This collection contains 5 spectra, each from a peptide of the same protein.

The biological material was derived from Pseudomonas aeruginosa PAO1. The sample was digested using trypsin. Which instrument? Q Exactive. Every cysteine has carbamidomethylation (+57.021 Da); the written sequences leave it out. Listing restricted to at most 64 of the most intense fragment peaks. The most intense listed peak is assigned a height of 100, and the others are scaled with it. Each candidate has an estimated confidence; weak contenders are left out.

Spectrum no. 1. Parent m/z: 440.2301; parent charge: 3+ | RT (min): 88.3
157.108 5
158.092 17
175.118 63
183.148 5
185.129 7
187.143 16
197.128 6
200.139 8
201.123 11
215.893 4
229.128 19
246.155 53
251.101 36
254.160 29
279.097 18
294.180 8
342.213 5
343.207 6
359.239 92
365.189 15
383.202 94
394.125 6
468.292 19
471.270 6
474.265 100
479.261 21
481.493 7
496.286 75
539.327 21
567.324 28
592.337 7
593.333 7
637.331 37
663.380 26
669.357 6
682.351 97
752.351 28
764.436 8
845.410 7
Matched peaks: y1-18 (157.11), y1-17 (158.09), y1 (175.12), internal LA (185.13), y2-17 (229.13), y2 (246.16), internal DY-28 (251.10), b2 (254.16), internal DY (279.10), y3-17 (342.21), y3 (359.24), b3-18 (365.19), b3 (383.20), internal DYD (394.13), a4 (468.29), y4 (474.27), b4-17 (479.26), b4 (496.29), a5 (539.33), b5 (567.32), y5 (637.33), b6 (682.35), y6 (752.35), b7 (845.41)
Best match: RPELADYDLAR [very strong]

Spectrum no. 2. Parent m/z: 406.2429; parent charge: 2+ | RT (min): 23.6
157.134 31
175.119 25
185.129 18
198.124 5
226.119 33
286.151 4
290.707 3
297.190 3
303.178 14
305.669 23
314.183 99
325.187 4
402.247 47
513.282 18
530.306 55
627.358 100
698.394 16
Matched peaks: a2 (157.13), y1 (175.12), b2 (185.13), internal PQ-28 (198.12), internal PQ (226.12), y2-17 (286.15), y2 (303.18), y5-17^2 (305.67), y5^2 (314.18), internal PQV (325.19), y3 (402.25), y4-17 (513.28), y4 (530.31), y5 (627.36), y6 (698.39)
Best match: IAPQVQR [very strong]

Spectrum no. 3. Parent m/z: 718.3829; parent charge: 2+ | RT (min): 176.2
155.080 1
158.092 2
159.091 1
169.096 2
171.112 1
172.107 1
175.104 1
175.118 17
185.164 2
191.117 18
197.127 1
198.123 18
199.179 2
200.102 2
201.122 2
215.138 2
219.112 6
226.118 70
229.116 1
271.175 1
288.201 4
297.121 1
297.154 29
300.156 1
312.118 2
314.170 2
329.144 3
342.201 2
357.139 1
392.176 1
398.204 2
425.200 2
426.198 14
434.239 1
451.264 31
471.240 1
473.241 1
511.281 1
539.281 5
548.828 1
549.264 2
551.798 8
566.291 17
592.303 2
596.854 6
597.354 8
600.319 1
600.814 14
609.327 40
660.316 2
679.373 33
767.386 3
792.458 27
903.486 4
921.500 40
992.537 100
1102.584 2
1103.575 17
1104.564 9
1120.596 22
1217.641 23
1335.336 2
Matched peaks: y1-17 (158.09), internal AP (169.10), internal QA-28 (172.11), y1 (175.12), a2 (191.12), internal PQ-28 (198.12), internal QA (200.10), internal LD-28 (201.12), b2 (219.11), internal PQ (226.12), internal LD (229.12), y2-17 (271.18), y2 (288.20), internal APQ (297.15), internal AEI (314.17), internal QAE (329.14), internal ILD (342.20), internal PQAE (426.20), y3-17 (434.24), y3 (451.26), internal EILD (471.24), internal PQAEI (539.28), y4-17 (549.26), y9-18^2 (551.80), y4 (566.29), y10-18^2 (600.32), y10-17^2 (600.81), y10^2 (609.33), y5 (679.37), y6 (792.46), y7-18 (903.49), y7 (921.50), y8 (992.54), y9-18 (1102.58), y9-17 (1103.58), y9 (1120.60), y10 (1217.64)
Best match: FAPQAEILDYLR [very strong]

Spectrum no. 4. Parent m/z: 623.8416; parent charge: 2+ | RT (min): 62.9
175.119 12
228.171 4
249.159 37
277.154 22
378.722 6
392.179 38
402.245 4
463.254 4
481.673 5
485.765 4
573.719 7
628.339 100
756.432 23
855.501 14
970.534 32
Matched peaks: y1 (175.12), internal VK (228.17), a2 (249.16), b2 (277.15), y6^2 (378.72), b3 (392.18), y3 (402.25), y8^2 (485.77), y5 (628.34), y6 (756.43), y7 (855.50), y8 (970.53)
Best match: YLDVKPEVQR [very strong]

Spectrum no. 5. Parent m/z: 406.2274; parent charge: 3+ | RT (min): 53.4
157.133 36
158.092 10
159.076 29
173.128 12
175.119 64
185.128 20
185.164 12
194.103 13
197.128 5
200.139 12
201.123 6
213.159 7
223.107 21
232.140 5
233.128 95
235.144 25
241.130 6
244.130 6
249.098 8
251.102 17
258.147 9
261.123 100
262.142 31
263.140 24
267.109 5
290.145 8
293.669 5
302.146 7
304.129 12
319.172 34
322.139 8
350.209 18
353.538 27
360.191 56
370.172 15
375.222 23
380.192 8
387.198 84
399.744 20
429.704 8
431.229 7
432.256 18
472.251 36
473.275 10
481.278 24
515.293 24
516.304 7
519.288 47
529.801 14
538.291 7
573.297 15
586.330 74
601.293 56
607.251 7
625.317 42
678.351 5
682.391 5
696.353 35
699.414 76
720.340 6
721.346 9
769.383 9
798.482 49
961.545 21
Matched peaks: y1-17 (158.09), b2 (159.08), y1 (175.12), y3^2 (194.10), y4^2 (258.15), y2 (290.15), y5^2 (293.67), y6^2 (350.21), y9^3 (353.54), internal PYV (360.19), y3-17 (370.17), y3 (387.20), y7^2 (399.74), internal APYV (431.23), internal PYVI (473.28), y8^2 (481.28), y4 (515.29), y9^2 (529.80), y5 (586.33), y6-17 (682.39), y6 (699.41), y7 (798.48), y8 (961.55)
Best match: SAPYVIAKPDR [very strong]
Probably mixed in: TRVDEVSLSGR (3+), giving y2 (232.14), y3 (319.17), y4 (432.26), b4 (472.25), y5 (519.29), b5 (601.29)

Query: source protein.
Probable flavin-binding monooxygenase (PA2097, Q9I218).

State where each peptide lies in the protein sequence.
FAPQAEILDYLR (81-92), IAPQVQR (195-201), SAPYVIAKPDR (208-218), YLDVKPEVQR (425-434), RPELADYDLAR (481-491).

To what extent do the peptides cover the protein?
The protein has 491 residues and they cover 51 of them (10%).